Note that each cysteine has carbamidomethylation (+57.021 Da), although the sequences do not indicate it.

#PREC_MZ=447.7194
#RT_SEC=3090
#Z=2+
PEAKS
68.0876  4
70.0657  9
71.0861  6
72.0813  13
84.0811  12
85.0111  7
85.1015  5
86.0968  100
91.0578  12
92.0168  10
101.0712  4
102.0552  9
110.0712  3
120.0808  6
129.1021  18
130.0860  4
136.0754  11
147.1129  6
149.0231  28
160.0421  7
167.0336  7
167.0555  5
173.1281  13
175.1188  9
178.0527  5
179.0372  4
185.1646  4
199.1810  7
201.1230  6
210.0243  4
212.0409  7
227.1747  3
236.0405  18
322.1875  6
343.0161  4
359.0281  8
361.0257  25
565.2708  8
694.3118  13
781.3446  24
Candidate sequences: {"LSENEFR": "99%"}
Modified residues: none | Formula: C38H59N11O14 | Precursor mass error: -0.1 ppm | Matched intensity: 43% | Bond coverage: 5 of 6 | Precursor neutral mass: 893.424 Da
Peak identities:
86.0968	immonium L/I
781.3446	y_6
694.3118	y_5
173.1281	a_2
102.0552	immonium E
175.1188	y_1
565.2708	y_4
120.0808	immonium F
322.1875	y_2
201.1230	b_2

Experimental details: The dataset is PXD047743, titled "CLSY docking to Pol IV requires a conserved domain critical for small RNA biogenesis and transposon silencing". organism=Arabidopsis thaliana. Sample conditions: material: flowers, immunoprecipitated. Protein digestion was performed with trypsin. Data were collected on Q Exactive.